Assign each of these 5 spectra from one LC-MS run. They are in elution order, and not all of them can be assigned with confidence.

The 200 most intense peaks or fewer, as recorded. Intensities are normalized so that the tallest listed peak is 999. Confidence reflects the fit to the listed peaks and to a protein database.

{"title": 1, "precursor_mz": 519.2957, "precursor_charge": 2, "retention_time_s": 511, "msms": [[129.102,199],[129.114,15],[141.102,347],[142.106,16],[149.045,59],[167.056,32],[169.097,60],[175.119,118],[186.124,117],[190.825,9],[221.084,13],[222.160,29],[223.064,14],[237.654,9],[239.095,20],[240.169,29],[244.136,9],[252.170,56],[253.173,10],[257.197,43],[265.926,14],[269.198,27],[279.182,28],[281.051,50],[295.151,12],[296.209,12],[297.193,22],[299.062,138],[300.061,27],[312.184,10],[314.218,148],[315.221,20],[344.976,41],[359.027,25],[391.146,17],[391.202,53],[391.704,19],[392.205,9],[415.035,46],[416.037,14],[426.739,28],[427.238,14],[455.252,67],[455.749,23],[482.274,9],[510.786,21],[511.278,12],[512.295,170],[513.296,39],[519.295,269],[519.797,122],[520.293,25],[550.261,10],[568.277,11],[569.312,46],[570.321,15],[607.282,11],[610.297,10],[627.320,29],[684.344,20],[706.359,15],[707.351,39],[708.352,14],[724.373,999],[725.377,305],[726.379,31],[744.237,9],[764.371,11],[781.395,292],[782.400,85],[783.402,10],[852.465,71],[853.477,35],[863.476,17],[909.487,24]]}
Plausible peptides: {"K[+57.0215]KPDSIHR": "outside chance, 30%", "[+57.0215]-KKPDSIHR": "outside chance, 20%", "[+57.0215]-KKPDSLHR": "outside chance, 20%", "anything else": "outside chance, 30%"}
Precursor neutral mass: 1036.577 Da
Peaks accounted for for the leading candidate:
- 129.114: R immonium
- 175.119: y1
- 295.151: y2-17
- 296.209: b2-18
- 297.193: b2-17
- 314.218: b2
- 315.221: b2 M+1
- 426.739: y7^2
- 427.238: y7^2 M+1
- 510.786: parent-17^2
- 512.295: y4
- 513.296: y4 M+1
- 519.295: parent^2
- 519.797: parent^2 M+1
- 550.261: internal-PDSIH
- 610.297: y5-17
- 627.320: y5
- 706.359: y6-18
- 707.351: y6-17
- 708.352: y6-17 M+1
- 724.373: y6
- 725.377: y6 M+1
- 726.379: y6 M+2
- 852.465: y7
- 863.476: b7

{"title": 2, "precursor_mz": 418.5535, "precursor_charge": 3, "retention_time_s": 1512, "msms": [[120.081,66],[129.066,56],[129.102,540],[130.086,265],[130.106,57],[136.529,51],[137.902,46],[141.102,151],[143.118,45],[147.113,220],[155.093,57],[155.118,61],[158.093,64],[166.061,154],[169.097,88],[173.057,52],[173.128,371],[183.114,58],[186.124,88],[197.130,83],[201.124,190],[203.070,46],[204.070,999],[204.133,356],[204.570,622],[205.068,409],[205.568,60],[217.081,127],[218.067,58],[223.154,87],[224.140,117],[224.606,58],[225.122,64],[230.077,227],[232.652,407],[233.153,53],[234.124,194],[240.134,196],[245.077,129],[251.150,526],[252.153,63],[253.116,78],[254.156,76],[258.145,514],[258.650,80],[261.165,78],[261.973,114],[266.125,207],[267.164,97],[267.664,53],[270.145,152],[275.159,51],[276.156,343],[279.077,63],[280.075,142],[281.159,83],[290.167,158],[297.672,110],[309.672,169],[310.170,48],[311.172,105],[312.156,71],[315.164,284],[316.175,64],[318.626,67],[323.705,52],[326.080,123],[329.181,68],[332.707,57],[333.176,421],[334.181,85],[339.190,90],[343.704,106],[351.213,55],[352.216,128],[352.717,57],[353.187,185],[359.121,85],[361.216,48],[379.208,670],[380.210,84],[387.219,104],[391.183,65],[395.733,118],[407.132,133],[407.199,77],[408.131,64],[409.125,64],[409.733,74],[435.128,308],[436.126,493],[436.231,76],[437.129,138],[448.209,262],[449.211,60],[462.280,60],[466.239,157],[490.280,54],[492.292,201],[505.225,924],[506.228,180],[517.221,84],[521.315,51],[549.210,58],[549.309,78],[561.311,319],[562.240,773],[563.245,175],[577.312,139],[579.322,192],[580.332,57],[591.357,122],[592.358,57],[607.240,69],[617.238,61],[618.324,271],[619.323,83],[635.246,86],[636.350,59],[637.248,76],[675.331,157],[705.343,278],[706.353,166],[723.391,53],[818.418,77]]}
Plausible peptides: unidentified
Precursor neutral mass: 1252.639 Da

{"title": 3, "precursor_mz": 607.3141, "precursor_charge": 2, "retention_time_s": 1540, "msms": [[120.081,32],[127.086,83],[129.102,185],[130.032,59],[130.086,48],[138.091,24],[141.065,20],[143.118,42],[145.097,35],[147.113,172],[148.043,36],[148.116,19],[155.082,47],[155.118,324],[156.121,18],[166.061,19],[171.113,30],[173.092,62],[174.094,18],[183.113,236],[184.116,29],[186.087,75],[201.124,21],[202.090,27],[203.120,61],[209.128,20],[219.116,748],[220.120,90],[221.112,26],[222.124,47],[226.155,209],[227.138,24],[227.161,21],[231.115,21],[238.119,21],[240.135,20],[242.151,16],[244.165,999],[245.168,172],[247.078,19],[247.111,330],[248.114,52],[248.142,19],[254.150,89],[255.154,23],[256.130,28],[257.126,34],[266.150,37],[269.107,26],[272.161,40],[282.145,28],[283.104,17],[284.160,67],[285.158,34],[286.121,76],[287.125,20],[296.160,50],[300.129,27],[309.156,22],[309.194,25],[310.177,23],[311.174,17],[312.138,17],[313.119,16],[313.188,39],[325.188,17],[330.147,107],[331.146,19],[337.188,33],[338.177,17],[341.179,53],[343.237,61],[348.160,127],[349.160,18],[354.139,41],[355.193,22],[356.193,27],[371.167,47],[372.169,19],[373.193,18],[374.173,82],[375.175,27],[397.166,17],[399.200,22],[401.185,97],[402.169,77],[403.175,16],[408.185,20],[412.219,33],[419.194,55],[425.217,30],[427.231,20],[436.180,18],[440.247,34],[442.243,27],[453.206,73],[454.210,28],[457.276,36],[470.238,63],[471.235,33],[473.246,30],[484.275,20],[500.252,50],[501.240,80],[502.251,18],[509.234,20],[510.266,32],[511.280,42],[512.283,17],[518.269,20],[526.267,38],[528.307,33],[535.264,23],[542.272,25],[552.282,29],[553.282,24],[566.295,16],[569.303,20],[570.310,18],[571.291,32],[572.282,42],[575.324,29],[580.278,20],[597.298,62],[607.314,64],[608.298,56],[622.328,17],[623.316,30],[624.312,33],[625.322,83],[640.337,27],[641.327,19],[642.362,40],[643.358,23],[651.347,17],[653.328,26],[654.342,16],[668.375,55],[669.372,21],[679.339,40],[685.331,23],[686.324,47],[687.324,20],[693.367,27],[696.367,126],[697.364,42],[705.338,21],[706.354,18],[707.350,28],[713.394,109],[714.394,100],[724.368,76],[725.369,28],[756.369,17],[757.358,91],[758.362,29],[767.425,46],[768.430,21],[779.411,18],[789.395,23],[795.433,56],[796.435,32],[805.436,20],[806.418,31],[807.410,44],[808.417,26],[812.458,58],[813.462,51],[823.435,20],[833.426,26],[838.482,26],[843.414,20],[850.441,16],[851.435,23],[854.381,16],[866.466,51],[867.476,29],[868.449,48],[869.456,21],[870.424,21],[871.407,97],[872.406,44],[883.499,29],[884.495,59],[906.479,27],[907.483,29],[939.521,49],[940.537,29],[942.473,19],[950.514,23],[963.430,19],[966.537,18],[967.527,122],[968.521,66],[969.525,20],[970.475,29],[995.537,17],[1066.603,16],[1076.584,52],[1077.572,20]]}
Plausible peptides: not identified
Precursor neutral mass: 1212.614 Da

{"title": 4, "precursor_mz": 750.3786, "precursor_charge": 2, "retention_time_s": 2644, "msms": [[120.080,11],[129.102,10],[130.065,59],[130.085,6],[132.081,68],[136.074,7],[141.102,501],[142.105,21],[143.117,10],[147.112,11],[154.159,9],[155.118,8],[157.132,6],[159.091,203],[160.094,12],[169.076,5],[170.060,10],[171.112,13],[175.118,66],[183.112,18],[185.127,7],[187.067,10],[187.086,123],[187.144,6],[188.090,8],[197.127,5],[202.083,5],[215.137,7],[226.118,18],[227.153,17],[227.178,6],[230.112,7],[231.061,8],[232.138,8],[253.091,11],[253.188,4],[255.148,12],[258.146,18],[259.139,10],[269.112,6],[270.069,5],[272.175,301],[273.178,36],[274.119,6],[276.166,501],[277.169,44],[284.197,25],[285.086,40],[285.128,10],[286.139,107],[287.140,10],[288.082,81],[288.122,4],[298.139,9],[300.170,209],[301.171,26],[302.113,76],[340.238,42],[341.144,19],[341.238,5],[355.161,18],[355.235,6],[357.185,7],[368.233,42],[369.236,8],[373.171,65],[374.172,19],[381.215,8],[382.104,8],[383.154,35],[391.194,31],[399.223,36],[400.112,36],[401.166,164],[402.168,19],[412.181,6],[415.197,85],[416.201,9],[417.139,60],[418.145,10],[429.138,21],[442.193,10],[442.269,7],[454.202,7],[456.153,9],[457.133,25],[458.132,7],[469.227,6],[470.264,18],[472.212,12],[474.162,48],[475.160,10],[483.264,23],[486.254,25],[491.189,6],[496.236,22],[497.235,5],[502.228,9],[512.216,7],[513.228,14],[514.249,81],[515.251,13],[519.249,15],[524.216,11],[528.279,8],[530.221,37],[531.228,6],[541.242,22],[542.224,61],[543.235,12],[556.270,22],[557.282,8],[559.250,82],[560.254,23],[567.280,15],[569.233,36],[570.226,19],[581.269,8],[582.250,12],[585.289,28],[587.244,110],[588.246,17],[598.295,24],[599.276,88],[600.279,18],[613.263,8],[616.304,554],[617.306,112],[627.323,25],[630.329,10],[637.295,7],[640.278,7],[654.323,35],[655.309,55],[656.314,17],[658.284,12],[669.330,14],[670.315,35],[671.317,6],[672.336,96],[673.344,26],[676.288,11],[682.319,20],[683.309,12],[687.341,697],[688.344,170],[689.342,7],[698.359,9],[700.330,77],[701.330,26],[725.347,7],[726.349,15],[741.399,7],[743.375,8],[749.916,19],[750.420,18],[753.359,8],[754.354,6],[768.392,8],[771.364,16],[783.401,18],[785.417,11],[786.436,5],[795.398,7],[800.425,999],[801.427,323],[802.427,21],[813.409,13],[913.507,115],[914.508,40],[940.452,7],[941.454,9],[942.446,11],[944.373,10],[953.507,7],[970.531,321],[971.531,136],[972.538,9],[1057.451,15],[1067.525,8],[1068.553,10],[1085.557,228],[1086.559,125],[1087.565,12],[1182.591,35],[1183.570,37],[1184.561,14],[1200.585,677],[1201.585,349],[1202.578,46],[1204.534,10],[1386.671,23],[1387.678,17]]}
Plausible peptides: unknown
Precursor neutral mass: 1498.743 Da

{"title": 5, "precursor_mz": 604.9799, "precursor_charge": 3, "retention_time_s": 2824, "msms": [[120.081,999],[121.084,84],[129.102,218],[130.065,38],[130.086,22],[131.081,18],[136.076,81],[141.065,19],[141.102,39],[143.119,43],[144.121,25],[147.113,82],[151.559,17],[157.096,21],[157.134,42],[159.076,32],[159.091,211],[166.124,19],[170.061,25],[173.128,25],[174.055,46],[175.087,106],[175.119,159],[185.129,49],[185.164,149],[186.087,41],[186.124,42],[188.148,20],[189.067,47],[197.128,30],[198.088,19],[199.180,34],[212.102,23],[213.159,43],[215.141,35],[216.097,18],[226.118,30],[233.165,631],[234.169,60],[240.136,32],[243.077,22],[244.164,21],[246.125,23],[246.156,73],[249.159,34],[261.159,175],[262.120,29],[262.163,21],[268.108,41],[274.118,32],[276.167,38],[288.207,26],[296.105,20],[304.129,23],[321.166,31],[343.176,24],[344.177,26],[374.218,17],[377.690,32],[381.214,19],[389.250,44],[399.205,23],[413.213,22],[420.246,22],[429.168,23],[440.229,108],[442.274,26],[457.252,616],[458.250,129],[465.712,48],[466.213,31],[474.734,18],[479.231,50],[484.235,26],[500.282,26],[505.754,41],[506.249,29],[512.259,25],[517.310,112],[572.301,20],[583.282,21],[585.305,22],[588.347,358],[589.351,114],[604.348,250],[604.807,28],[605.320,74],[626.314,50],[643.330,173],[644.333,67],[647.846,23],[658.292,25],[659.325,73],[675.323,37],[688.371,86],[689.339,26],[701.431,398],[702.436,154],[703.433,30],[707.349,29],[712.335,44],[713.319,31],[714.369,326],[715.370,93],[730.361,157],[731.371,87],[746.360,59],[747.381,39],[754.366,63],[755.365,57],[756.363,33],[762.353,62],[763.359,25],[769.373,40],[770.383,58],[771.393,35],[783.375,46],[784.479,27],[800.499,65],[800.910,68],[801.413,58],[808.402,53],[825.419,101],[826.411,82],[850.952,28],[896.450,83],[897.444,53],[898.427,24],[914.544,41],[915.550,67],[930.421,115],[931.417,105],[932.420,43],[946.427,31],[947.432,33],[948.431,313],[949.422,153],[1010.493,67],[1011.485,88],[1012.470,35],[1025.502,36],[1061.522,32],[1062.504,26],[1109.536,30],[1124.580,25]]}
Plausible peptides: {"GVFNTGLVEAHPEW[+15.9949]LK": "outside chance, 30%", "GVFNTGLVEAHP[+15.9949]EWLK": "outside chance, 10%", "anything else": "uncertain, 60%"}
Precursor neutral mass: 1811.918 Da
Peaks accounted for for the leading candidate:
- 120.081: F immonium
- 121.084: F immonium M+1
- 129.102: a2
- 130.086: y1-17
- 147.113: y1
- 157.096: b2
- 159.091: W immonium
- 276.167: a3
- 413.213: y6^2
- 440.229: y7-17^2
- 647.846: y11^2
- 688.371: y5
- 808.402: y6-17
- 825.419: y6
- 896.450: y7
- 1025.502: y8
- 1124.580: y9

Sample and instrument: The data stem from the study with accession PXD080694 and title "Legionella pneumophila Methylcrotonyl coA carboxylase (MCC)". Species in the dataset: Legionella pneumophila subsp. pneumophila and Legionella pneumophila subsp. pneumophila str. Philadelphia 1. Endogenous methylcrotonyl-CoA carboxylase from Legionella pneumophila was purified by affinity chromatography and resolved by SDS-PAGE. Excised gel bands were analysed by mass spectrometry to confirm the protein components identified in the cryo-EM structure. Sample conditions: strain: Philadelphia 1 (ATCC 33152); extract: StrepXT affinity purification, SDS-PAGE gel band. Proteins were proteolysed with trypsin. The instrument used was Orbitrap Exploris 240.